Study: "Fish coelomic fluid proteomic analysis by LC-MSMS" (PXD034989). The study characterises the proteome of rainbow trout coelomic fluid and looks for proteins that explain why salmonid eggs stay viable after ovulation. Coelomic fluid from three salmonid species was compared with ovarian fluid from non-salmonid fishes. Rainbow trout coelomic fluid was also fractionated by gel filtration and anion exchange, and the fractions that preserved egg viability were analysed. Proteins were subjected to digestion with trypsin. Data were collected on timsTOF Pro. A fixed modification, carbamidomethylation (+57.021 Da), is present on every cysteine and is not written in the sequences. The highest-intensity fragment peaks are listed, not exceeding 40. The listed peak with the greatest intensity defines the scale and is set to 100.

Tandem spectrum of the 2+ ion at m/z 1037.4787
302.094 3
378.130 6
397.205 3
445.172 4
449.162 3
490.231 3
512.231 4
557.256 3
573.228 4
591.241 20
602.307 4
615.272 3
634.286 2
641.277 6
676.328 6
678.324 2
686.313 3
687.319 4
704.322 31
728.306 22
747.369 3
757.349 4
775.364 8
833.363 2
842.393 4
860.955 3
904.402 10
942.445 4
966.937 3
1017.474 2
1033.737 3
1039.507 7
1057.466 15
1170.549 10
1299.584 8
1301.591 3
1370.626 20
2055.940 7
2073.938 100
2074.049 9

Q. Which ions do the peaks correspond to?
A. y3 +SYK (397.205), y4 +D (512.231), y5 +E (641.277), y6 +S (728.306), y8 +TL (942.445), y9 +D (1057.466), y10 +L (1170.549), y11 +E (1299.584), y12 +A (1370.626), b6 (591.241), b7 +I (704.322), b8 +A (775.364), b9 +E (904.402), b10 +L (1017.474), b6-H2O (573.228), b7-H2O (686.313), b8-H2O (757.349), a7 (676.328), a8 (747.369), precursor (2073.938), FDD internal (378.130), AFDD internal (449.162)

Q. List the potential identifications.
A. AAFDDAIAELDTLSEDSYK
Estimated confidence: 0.99
Alternatives: none

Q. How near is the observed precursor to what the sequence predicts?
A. A theoretical m/z of 1037.4786 puts the error at +0.1 ppm.

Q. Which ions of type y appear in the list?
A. y3, y4, y5, y6, y8, y9, y10, y11 and y12.